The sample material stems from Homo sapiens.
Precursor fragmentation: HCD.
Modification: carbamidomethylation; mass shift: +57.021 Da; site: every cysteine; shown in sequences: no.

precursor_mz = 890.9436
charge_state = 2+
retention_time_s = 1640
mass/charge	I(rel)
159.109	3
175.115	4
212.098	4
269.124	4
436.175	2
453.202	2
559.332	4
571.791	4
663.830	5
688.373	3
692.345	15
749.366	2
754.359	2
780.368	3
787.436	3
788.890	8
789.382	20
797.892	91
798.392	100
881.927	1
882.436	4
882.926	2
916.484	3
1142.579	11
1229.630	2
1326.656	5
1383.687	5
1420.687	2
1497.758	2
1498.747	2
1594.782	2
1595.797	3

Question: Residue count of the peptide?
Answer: 16 residues long.

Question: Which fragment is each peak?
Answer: y(4) 559.33; y(5) 688.37; y(6) 787.44; y(7) 916.48; y(9) 1142.58; y(9)²⁺ 571.79; y(11) 1326.66; y(11)²⁺ 663.83; y(12) 1383.69; y(12)²⁺ 692.35; y(13)²⁺ 749.37; y(14) 1594.78; y(14)²⁺ 797.89; y(14)-H2O²⁺ 788.89; y(14)-NH3²⁺ 789.38; prec-H2O²⁺ 881.93; prec-NH3²⁺ 882.44; int(PNG) 269.12; y(14)²⁺ 13C 798.39; y(14) 13C 1595.80

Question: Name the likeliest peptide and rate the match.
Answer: SVPNGPSPEEVEQQKR - 99%